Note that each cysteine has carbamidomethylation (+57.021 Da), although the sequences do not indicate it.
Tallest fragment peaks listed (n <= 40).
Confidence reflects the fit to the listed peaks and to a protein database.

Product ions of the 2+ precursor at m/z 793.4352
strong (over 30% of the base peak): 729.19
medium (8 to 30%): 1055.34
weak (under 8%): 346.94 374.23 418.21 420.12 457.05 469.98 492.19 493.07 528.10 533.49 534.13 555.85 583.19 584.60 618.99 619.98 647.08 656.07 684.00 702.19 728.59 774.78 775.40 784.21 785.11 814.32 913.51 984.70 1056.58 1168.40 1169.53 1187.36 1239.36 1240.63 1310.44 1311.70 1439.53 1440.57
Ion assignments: 346.94: y(3), 418.21: y(4), 784.21: prec-H2O++, 814.32: b(7), 1055.34: b(10), 1168.40: b(11), 1239.36: b(12), 1310.44: b(13), 1439.53: b(14), 1440.57: b(14) isotope
Best candidate: RIEQESAVAALAAEK
ID confidence: firm, 99%
Other contenders: none in contention
Mods: none
Mass error: +5.5 ppm
Matched intensity: 20%
Bonds covered: 6 of 14
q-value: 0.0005
Source protein: Peptidoglycan hydrolase CwlO-like protein (C8U37_10364, A0A2T5IPG4)
Position in protein: 193-207
Taxon: Trichococcus patagoniensis
Neutral mass: 1584.856 Da
Order not fixed by the main ion series: R1-A7, V8-A10

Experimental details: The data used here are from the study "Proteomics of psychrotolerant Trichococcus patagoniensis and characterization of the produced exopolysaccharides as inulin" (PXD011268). Derived from Trichococcus patagoniensis. The sample: strain: DSM 18806T; material: cells; treatment: growth at 30 °C; extract: French press lysate, in-gel tryptic digest; fraction: gel slice a. Peptides were generated by digestion with trypsin. For these measurements the instrument was LTQ Orbitrap and fragmentation was done by CID. MS2 resolution: low (0.5 m/z tolerance).